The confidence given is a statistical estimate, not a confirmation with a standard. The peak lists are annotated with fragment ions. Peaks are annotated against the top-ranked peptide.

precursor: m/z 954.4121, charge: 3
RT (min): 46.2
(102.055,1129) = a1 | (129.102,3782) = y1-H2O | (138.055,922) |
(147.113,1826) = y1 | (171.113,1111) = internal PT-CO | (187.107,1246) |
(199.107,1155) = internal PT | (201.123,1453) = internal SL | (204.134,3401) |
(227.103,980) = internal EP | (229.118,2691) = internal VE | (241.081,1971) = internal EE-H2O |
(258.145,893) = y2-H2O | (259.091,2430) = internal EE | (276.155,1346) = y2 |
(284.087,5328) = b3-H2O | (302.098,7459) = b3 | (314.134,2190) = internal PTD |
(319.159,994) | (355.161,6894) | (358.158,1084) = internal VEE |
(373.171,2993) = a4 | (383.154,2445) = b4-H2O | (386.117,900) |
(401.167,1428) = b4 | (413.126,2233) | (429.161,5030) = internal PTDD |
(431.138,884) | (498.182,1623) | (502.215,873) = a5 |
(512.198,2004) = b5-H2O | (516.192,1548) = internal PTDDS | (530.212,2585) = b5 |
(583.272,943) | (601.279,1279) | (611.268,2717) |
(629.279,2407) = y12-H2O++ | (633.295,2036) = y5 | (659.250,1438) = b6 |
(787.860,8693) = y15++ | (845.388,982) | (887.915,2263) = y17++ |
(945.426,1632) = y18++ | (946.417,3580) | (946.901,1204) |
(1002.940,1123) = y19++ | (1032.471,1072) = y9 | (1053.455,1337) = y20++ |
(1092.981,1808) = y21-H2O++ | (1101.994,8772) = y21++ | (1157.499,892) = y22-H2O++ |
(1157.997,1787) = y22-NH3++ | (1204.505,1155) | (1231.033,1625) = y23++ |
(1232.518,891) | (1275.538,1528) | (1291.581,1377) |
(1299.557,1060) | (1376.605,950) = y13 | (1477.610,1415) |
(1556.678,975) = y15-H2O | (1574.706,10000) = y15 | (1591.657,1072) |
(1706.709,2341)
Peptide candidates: {"EGDVEEPTDDSLPTTGDAGGREPMEEK": "99%"}
PTMs: none | Elemental formula: C115H181N31O52S | Calculated monoisotopic mass: 2860.2193 Da | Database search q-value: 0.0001 | Source protein: General transcription factor 3C polypeptide 4 (GTF3C4, Q9UKN8) | Taxon: Homo sapiens | Observed mass: 2860.214 Da

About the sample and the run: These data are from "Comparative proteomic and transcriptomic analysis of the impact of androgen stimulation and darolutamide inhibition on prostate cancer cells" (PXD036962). Source organism: Homo sapiens. Androgen-sensitive VCaP prostate cancer cells were stimulated with the synthetic androgen R1881 and treated with the AR antagonist darolutamide, and profiled by label-free proteomics at two time points. The study compares protein responses with transcript responses to androgen stimulation and AR inhibition. Sample conditions: strain: VCaP; material: prostate cancer cell line. Protein digestion was performed with trypsin. Instrument: Q Exactive Plus; fragmentation: HCD.